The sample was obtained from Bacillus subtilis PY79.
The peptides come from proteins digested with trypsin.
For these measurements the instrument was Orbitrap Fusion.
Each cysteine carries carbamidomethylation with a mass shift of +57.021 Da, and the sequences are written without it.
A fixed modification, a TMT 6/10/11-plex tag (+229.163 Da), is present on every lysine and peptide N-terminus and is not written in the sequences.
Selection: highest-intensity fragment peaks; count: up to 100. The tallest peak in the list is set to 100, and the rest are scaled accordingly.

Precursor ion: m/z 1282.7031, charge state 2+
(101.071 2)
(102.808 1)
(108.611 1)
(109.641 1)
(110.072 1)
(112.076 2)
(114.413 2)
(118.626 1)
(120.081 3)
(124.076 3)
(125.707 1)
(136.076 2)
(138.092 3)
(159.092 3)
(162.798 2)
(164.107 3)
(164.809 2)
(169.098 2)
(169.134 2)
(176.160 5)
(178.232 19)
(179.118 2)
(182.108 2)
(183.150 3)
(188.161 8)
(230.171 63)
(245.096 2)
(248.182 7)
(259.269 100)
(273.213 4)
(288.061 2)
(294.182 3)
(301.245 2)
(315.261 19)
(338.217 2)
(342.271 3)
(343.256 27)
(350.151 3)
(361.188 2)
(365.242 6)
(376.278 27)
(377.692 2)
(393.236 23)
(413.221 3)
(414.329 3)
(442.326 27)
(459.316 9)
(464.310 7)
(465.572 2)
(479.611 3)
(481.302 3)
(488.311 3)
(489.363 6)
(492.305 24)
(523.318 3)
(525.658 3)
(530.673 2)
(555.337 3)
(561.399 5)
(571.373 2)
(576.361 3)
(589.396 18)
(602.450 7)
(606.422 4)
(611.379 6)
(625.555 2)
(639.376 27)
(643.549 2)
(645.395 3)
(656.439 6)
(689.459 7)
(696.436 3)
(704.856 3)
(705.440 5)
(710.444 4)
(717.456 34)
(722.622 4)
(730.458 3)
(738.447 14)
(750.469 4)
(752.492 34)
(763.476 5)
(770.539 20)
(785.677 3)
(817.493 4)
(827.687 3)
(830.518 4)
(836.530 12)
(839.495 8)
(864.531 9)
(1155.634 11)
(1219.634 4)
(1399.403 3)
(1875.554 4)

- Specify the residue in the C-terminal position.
  That is lysine (K).

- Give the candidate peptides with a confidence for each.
  IVFQFPM[+15.9949]YWYSSPALLK
Confidence in the match: high

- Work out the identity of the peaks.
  {"101.07": "Q immonium", "120.08": "F immonium", "136.08": "Y immonium", "159.09": "W immonium", "230.17": "whole tag", "315.26": "a(1)", "343.26": "b(1)", "376.28": "y(1)", "414.33": "a(2)", "442.33": "b(2)", "489.36": "y(2)", "561.40": "a(3)", "589.40": "b(3)", "602.45": "y(3)", "689.46": "a(4)", "717.46": "b(4)", "770.54": "y(5)", "836.53": "a(5)", "864.53": "b(5)"}